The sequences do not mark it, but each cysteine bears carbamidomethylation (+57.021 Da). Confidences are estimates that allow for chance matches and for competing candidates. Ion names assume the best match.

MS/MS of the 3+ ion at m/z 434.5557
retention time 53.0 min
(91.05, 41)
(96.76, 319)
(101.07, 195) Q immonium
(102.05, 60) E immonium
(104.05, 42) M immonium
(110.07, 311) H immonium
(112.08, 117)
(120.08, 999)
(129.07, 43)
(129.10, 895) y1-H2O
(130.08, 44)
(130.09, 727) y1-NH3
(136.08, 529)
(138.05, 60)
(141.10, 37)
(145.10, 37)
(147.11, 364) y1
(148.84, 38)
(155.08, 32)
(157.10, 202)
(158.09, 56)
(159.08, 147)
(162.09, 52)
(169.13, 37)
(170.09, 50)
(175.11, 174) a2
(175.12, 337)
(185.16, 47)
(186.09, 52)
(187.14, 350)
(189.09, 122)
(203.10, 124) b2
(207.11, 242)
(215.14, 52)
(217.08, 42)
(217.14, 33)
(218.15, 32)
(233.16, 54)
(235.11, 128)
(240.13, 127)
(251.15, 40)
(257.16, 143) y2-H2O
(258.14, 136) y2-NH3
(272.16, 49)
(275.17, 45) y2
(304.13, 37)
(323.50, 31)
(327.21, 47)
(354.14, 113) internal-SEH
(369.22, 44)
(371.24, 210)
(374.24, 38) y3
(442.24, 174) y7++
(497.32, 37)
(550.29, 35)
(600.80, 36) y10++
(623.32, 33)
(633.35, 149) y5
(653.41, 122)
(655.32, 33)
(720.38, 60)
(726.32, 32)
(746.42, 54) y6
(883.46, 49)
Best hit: TTSEHLQMVQK
Probability correct: 0.99
Calculated monoisotopic mass: 1300.6445 Da
Backbone bonds with an ion: 8 of 10
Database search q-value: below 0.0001
Protein: GOLD domain-containing protein (TRIADDRAFT_19205, B3RLR4)

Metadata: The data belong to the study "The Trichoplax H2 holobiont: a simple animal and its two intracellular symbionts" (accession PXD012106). Organism of origin: Trichoplax sp. H2. Sample conditions: material: whole animals. The protease used was trypsin. Spectra were recorded on Q Exactive using HCD fragmentation.